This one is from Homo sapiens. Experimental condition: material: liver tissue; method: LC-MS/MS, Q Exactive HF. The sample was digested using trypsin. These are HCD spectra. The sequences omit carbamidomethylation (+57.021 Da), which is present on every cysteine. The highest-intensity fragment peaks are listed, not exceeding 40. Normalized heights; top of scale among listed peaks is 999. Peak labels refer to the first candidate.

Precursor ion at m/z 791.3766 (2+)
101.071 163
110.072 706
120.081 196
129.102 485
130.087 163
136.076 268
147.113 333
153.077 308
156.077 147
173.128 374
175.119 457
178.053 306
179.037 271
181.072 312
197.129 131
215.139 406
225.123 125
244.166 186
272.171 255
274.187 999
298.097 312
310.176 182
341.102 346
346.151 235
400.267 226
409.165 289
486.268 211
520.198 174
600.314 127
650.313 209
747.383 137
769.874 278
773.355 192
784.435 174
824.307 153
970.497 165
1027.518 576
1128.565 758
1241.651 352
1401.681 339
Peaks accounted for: {"Imm-H": 110.072, "a1": 153.077, "y1": 175.119, "b1": 181.072, "internal-LT-H2O": 197.129, "internal-LT": 215.139, "y2": 274.187, "b2": 341.102, "y4": 486.268, "y5": 600.314, "y7": 784.435, "y9": 970.497, "y10": 1027.518, "y11": 1128.565, "y12": 1241.651, "y13": 1401.681}
Putative IDs:
#1 (+43.01)-HCLTGGEALNPDVR 99%
Mods: carbamylation on the N-terminus | Molecular formula: C64H104N22O23S | Calculated monoisotopic mass: 1580.7365 Da | Mass error: +1.3 ppm | Intensity explained: 53% | Observed mass: 1580.739 Da | Residues whose order the peaks leave open: G6-E7, A8-L9, P11-D12